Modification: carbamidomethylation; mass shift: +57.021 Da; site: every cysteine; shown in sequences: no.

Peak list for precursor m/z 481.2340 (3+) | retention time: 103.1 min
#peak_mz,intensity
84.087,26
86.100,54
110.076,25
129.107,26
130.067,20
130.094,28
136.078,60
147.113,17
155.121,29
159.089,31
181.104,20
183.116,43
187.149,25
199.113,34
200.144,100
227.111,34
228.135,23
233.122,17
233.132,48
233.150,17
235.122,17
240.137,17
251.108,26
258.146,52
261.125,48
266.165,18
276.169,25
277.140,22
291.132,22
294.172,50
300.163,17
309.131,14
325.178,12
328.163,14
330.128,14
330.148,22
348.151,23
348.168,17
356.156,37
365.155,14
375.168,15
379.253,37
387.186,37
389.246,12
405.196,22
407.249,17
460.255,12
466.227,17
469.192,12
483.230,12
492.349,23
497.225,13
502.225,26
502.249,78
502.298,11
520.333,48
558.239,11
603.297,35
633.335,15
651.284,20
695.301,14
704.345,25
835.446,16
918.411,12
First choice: NLPYSYTTPEEK
Estimated confidence: confident
PTMs: none
Elemental formula: C65H96N14O23
Calculated monoisotopic mass: 1440.6773 Da
Precursor error: +2.0 ppm
Share of listed intensity explained: 22%
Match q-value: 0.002
Order not shown by the fragments: N1-L2, P3-Y6
Annotated peaks:
| m/z | ion |
|---|---|
| 130.07 | y2-NH3++ |
| 136.08 | imm Y |
| 147.11 | y1 |
| 228.14 | b2 |
| 258.15 | y2-H2O |
| 387.19 | y3-H2O |
| 405.20 | y3 |
| 502.25 | y4 |
| 603.30 | y5 |
| 704.35 | y6 |

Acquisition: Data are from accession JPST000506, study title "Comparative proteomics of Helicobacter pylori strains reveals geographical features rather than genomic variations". Sample details: organism: Helicobacter pylori. enzyme=trypsin.